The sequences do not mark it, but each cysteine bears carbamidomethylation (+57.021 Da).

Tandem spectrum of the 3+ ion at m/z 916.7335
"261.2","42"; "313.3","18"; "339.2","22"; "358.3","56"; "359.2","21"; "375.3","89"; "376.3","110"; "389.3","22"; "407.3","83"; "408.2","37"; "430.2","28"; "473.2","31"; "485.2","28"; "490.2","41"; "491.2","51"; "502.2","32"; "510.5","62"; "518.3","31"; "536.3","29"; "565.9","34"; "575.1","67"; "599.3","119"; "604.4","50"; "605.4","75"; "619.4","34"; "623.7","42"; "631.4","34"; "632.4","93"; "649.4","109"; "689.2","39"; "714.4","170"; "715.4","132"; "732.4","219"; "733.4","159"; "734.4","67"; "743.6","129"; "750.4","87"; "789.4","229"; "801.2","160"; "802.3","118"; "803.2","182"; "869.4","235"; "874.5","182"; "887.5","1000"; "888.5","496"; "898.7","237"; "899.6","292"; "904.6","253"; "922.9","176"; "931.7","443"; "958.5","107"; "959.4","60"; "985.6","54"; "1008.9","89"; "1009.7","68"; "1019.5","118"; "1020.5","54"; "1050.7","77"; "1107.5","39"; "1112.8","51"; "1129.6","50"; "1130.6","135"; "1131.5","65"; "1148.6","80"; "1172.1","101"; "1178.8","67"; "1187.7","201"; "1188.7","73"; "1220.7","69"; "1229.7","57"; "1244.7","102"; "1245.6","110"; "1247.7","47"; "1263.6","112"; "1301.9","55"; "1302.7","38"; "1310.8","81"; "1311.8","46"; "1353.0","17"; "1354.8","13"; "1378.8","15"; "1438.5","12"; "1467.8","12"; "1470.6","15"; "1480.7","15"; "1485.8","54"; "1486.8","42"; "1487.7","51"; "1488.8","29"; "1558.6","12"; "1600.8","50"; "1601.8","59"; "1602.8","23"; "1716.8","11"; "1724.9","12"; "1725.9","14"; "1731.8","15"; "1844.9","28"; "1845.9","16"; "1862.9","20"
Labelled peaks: 261.2 (y3), 375.3 (y4), 490.2 (y5), 604.4 (y6), 732.4 (y7), 904.6 (y9), 1019.5 (y10), 1148.6 (y11), 1263.6 (y12), 931.7 (y18^2), 1050.7 (y20^2), 1310.8 (y24^2), 407.3 (b3), 536.3 (b4), 649.4 (b5), 750.4 (b6), 887.5 (b7), 1485.8 (b13), 743.6 (b13^2), 1600.8 (b14), 801.2 (b14^2), 1844.9 (b16), 1008.9 (b18^2), 1187.7 (b21^2), 1244.7 (b22^2), 358.3 (y4-NH3), 473.2 (y5-NH3), 714.4 (y7-H2O), 1245.6 (y12-H2O), 389.3 (b3-H2O), 518.3 (b4-H2O), 631.4 (b5-H2O), 869.4 (b7-H2O), 632.4 (y12^2 or b5-NH3), 888.5 (b7 iso1), 1020.5 (y10 iso1), 1486.8 (b13 iso1), 1601.8 (b14 iso1), 1845.9 (b16 iso1)
Top candidate: KYDEITHPPSTTDDEN(deam)GDKNDNGGK 98%
Monoisotopic mass: 2747.1794 Da
Mass error: -0.3 ppm
Protein match: SWI/SNF complex subunit SWI3 (SWI3, P32591)
Protein's organism: Saccharomyces cerevisiae
Order taken from the database: Y2-D3, P8-D13, G17-D18, G23-K25

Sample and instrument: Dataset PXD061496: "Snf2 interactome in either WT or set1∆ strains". Taxonomy: Saccharomyces cerevisiae. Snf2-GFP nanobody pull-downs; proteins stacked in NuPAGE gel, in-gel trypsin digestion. Sample conditions: material: Snf2-GFP affinity purification; extract: GFP nanobody pull-down, in-gel trypsin digest. Digestion: trypsin. Note that the instrument was Orbitrap Fusion. Fragment m/z values are accurate only to about 0.5.